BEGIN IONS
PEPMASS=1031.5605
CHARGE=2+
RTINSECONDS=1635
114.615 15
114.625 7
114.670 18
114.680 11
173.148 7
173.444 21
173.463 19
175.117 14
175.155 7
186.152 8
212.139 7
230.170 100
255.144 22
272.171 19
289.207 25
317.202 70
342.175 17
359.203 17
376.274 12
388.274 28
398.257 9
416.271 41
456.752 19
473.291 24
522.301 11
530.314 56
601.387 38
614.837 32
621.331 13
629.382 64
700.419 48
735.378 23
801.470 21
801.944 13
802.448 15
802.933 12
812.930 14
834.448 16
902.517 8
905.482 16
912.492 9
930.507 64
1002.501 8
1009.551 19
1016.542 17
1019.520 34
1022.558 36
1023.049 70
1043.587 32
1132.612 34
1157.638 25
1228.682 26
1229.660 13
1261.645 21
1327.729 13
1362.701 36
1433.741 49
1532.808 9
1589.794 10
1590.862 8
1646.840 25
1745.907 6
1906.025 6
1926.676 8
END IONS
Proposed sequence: (+229.16)-SVGGVATEINAVNYVSPR
Confidence in the match: near certain, 99%
Alternative assignments: nothing close
Mods: a TMT 6/10/11-plex tag on the N-terminus; Chemical formula: C87[13C]4H149N24[15N]O29; Calculated mass: 2061.1058 Da; Matched intensity: 78%; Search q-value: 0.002; Peptide ends: one end was not made by the enzyme
Explained peaks: y1+ at 175.117 | y2+ at 272.171 | y3+ at 359.203 | y5+ at 621.331 | y6+ at 735.378 | y7+ at 834.448 | y8+ at 905.482 | y9+ at 1019.520 | y10+ at 1132.612 | y11+ at 1261.645 | y12+ at 1362.701 | y13+ at 1433.741 | y14+ at 1532.808 | y16+ at 1646.840 | y17+ at 1745.907 | b1+ at 317.202 | b2+ at 416.271 | b3+ at 473.291 | b4+ at 530.314 | b5+ at 629.382 | b6+ at 700.419 | b7+ at 801.470 | b8+ at 930.507 | b9+ at 1043.587 | b10+ at 1157.638 | b11+ at 1228.682 | b12+ at 1327.729 | y2-NH3+ at 255.144 | y3-NH3+ at 342.175 | y9-NH3+ at 1002.501 | b2-H2O+ at 398.257 | b8-H2O+ at 912.492 | a1+ at 289.207 | a2+ at 388.274 | a5+ at 601.387 | a8+ at 902.517 | parent-H2O++ at 1022.558 | parent-NH3++ at 1023.049 | whole tag at 230.170

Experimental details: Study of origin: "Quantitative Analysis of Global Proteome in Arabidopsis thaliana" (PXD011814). Material from Arabidopsis thaliana was analysed. Experimental condition: material: seedling. The proteins were cleaved with trypsin. The measurements used Q Exactive as the mass spectrometer and HCD for fragmentation.